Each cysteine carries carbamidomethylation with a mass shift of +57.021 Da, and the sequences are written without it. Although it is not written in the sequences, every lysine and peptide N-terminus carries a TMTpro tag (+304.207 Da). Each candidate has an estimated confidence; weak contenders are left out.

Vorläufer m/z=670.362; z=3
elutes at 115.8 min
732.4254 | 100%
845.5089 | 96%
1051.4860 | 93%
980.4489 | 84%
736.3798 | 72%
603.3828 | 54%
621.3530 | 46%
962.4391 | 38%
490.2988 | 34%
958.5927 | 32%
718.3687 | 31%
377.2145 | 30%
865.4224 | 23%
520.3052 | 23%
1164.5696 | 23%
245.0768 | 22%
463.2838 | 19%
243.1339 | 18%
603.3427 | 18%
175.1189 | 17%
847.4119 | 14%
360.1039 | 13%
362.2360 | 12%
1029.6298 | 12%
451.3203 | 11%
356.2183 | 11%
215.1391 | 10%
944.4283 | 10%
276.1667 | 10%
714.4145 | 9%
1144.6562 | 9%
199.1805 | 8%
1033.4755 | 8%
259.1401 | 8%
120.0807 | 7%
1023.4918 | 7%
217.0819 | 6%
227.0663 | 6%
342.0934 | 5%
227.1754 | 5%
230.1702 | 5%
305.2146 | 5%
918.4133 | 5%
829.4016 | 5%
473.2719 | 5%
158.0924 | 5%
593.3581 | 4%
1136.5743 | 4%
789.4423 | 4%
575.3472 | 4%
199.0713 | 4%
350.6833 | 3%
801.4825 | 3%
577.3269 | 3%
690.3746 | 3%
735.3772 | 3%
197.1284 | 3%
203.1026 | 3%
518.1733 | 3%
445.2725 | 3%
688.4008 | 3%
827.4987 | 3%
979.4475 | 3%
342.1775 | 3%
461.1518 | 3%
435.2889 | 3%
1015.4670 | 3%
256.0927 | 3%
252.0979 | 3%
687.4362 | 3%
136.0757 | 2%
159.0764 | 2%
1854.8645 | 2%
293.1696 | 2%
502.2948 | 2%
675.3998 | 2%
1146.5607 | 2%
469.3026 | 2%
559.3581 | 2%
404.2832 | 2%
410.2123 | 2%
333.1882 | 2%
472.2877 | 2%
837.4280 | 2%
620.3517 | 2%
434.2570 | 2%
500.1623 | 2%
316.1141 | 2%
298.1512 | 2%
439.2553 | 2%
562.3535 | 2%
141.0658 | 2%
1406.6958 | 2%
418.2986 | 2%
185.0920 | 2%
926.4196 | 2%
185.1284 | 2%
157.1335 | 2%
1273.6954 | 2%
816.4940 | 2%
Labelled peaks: 175.1189: y1, 276.1667: y2, 377.2145: y3, 490.2988: y4, 603.3828: y5, 732.4254: y6, 845.5089: y7, 958.5927: y8, 1029.6298: y9, 1144.6562: y10, 1273.6954: y11, 362.2360: b1, 463.2838: b2, 520.3052: b3, 621.3530: b4, 736.3798: b5, 865.4224: b6, 980.4489: b7, 1051.4860: b8, 1164.5696: b9, 1406.6958: b11, 158.0924: y1-NH3, 259.1401: y2-NH3, 472.2877: y4-H2O, 473.2719: y4-NH3, 714.4145: y6-H2O, 827.4987: y7-H2O, 445.2725: b2-H2O, 502.2948: b3-H2O, 603.3427: b4-H2O, 718.3687: b5-H2O, 847.4119: b6-H2O, 962.4391: b7-H2O, 1033.4755: b8-H2O, 1146.5607: b9-H2O, 435.2889: a2, 593.3581: a4, 837.4280: a6, 1023.4918: a8, 1136.5743: a9, 141.0658: int. TG-H2O, 157.1335: int. AL-CO, 159.0764: int. TG, 185.0920: int. TT-H2O, 185.1284: int. AL, 197.1284: int. LT-H2O, 199.0713: int. TD-H2O, 199.1805: int. LI-CO, 203.1026: int. TT, 215.1391: int. LT, 217.0819: int. TD, 227.0663: int. DE-H2O, 227.1754: int. LI, 243.1339: int. IE, 245.0768: int. DE, 316.1141: int. EDA, 342.0934: int. DED-H2O, 356.2183: int. LIE, 360.1039: int. DED, 461.1518: int. TDED, 469.3026: int. LIEI, 305.2146: tag ion
Best match: GTGTDEDALIEILTTR
Probability correct: 99%
Alternatives: none close
Modified residues: only the fixed ones
Calculated mass: 2008.0649 Da
Backbone bonds with an ion: 15 of 15
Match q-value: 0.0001
Order not shown by the fragments: none

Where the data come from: Taxon: Mus musculus. Experimental condition: material: chondrocytes; extract: total protein (unenriched); fraction: 07. Enzyme used for proteolysis: trypsin. Data acquired on Orbitrap Fusion Lumos.